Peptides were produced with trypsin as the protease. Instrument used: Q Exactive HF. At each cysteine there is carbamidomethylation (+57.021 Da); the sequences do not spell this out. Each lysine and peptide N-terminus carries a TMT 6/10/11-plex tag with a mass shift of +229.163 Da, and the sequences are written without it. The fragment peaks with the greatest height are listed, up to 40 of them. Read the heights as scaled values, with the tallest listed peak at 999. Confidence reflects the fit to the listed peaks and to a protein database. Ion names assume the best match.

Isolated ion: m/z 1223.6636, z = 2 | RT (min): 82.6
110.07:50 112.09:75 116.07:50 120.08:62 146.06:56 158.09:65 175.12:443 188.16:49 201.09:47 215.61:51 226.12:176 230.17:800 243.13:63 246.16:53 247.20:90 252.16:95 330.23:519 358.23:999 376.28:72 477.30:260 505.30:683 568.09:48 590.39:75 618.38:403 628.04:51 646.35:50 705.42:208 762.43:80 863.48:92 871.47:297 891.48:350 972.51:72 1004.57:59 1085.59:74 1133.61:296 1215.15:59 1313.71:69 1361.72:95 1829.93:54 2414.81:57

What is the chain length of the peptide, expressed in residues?
The peptide has 20 residues.

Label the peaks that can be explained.
175.12	y1 +R
646.35	y6
871.47	y8 +PQ
972.51	y9 +T
1085.59	y10 +L
1313.71	y12 +VE
358.23	b1 +Q
505.30	b2 +F
618.38	b3 +L
705.42	b4 +S
762.43	b5 +G
891.48	b6 +E
1004.57	b7 +L
1133.61	b8 +E
1361.72	b10 +VE
158.09	y1-NH3
330.23	a1
477.30	a2
590.39	a3
863.48	a6
1215.15	parent-NH3++
201.09	internal AE
226.12	internal PQ
243.13	internal EL
112.09	imm(R-NH3)
120.08	imm(F)
230.17	intact tag

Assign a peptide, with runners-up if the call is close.
#1 QFLSGELEVELTPQGTLAER	99%

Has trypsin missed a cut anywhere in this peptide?
Count: 0.

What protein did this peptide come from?
Succinyl-CoA:3-ketoacid coenzyme A transferase 1, mitochondrial (Oxct1, Q9D0K2), residues 125 to 144.

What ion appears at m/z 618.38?
You are looking at b3 at m/z 618.38, which corresponds to the first 3 residues (QFL), charge 1+.